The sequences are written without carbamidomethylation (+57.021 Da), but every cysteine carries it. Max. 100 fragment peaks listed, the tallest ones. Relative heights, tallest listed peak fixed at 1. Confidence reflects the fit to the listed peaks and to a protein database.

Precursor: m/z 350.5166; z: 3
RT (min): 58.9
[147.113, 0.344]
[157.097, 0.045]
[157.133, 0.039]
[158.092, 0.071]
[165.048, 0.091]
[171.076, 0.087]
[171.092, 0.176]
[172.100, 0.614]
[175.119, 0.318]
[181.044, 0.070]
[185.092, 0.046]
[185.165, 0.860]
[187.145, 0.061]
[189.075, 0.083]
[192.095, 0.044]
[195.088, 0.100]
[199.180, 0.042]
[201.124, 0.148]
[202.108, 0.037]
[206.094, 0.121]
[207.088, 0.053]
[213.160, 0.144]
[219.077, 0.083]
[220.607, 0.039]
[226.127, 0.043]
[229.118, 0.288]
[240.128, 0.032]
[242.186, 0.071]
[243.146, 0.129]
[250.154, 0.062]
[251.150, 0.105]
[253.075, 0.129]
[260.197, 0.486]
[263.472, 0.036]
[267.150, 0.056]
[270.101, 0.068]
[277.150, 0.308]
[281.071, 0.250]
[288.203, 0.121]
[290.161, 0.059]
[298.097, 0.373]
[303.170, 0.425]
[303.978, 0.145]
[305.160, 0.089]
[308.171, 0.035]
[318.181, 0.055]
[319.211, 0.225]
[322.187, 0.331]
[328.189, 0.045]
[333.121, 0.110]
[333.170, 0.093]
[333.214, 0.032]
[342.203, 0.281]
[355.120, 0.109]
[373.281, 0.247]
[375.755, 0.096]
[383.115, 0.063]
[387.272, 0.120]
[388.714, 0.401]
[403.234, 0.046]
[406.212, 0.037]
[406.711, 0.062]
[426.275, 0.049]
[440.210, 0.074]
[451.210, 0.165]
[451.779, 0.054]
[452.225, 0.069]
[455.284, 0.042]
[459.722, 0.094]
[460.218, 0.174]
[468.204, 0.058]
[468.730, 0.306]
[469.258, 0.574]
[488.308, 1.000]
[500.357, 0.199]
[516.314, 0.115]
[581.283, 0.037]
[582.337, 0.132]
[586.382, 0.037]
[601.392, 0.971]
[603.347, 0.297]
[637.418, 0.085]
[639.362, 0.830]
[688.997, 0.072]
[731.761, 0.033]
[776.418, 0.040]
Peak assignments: 158.092 y1-NH3 | 175.119 y1 | 206.094 b3^2 | 305.160 y2-NH3 | 308.171 HGL internal | 318.181 GLF internal | 322.187 y2 | 355.120 CHG internal | 388.714 y6^2 | 440.210 a4 | 452.225 y3-NH3 | 460.218 y7-NH3^2 | 468.204 b4 | 468.730 y7^2 | 469.258 y3 | 581.283 b5 | 582.337 y4 | 639.362 y5 | 776.418 y6
Proposed peptide: LCHGLFFR (very high, 99%)
Mods: only the fixed ones
Molecular formula: C49H72N14O10S
Monoisotopic mass: 1048.5277 Da
Intensity explained: 26%
Bond coverage: 7 of 7
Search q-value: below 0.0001
Species: Bos taurus
Measured neutral mass: 1048.528 Da

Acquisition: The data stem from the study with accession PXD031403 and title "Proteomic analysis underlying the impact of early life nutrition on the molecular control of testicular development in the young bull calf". Source organism: Bos taurus. Sample details: material: testes parenchyma. The sample was digested using trypsin. Instrument and fragmentation method: Q Exactive, HCD.